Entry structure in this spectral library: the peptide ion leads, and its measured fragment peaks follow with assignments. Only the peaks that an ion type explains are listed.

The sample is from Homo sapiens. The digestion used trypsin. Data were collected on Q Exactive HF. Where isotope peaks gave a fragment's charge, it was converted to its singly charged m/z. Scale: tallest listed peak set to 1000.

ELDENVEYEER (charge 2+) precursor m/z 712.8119
158.093	58 (y1-NH3)
175.119	377 (y1)
186.123	51 (internal-NV-CO)
214.119	42 (internal-NV)
215.139	728 (a2)
216.097	42 (internal-EN-CO)
217.081	75 (internal-DE-CO)
225.122	304 (b2-H2O)
229.117	55 (internal-LD)
243.133	83 (b2)
244.092	74 (internal-EN)
245.076	341 (internal-DE)
287.133	41 (y2-NH3)
304.162	352 (y2)
340.150	215 (b3-H2O)
341.109	105 (internal-DEN-H2O)
358.160	67 (b3)
359.121	126 (internal-DEN)
422.154	75 (internal-EYE)
433.205	181 (y3)
469.193	46 (b4-H2O)
487.205	53 (b4)
579.241	54 (y4-NH3)
583.233	68 (b5-H2O)
596.267	652 (y4)
682.299	59 (b6-H2O)
707.294	266 (y5-H2O)
725.309	1000 (y5)
824.377	501 (y6)
938.417	537 (y7)
1049.456	84 (y8-H2O)
1050.432	94 (y8-NH3)
1067.469	196 (y8)
1165.454	51 (y9-NH3)
1182.489	758 (y9)
Confidence: 0.99

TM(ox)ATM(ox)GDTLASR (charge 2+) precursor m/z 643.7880
175.119	496 (y1)
185.091	280 (b2-CH4SO)
231.079	127 (b2-H2O)
249.091	619 (b2)
320.128	198 (b3)
333.187	137 (y3)
547.316	404 (y5)
719.365	649 (y7)
802.407	356 (y8-CH4SO)
866.395	225 (y8)
903.454	541 (y9-CH4SO)
967.446	140 (y9)
974.488	1000 (y10-CH4SO)
1038.475	308 (y10)
Confidence: 0.99

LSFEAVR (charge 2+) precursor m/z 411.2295
157.109	14 (y1-H2O)
158.092	103 (y1-NH3)
171.113	36 (internal-AV)
173.128	302 (a2)
175.119	394 (y1)
183.114	29 (b2-H2O)
201.088	21 (internal-EA)
201.123	136 (b2)
207.112	137 (internal-SF-CO)
217.098	18 (internal-SF-H2O)
235.107	68 (internal-SF)
249.123	96 (internal-FE-CO)
257.160	80 (y2-NH3)
274.187	51 (y2)
277.118	100 (internal-FE)
311.168	17 (y5++)
328.197	64 (y3-NH3)
345.224	399 (y3)
348.155	90 (internal-FEA)
364.149	49 (internal-SFE)
435.185	59 (internal-SFEA)
456.254	54 (y4-H2O)
457.244	16 (y4-NH3)
474.267	413 (y4)
604.309	25 (y5-NH3)
621.335	797 (y5)
690.353	108 (y6-H2O)
708.367	1000 (y6)
Confidence: 0.99

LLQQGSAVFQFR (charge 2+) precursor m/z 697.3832
175.119	396 (y1)
199.180	441 (a2)
227.175	208 (b2)
242.150	114 (internal-LQ)
322.186	98 (y2)
450.245	103 (y3)
597.317	449 (y4)
767.416	231 (y6)
854.445	251 (y7)
893.453	65 (y8-H2O)
911.474	1000 (y8)
1022.505	255 (y9-NH3)
1039.535	490 (y9)
1149.583	516 (y10-H2O)
1150.551	150 (y10-NH3)
1167.572	341 (y10)
Confidence: 0.99

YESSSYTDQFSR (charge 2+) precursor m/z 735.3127
175.119	131 (y1)
244.091	48 (internal-DQ)
265.118	806 (a2)
293.112	451 (b2)
362.135	53 (b3-H2O)
380.142	70 (b3)
409.217	53 (y3)
493.224	35 (y8-H2O++)
520.248	43 (y4-NH3)
537.277	338 (y4)
652.305	141 (y5)
753.350	351 (y6)
916.417	260 (y7)
1003.449	314 (y8)
1090.483	296 (y9)
1160.488	62 (y10-NH3)
1177.511	1000 (y10)
1288.556	32 (y11-H2O)
1289.528	31 (y11-NH3)
1306.551	90 (y11)
Confidence: 0.99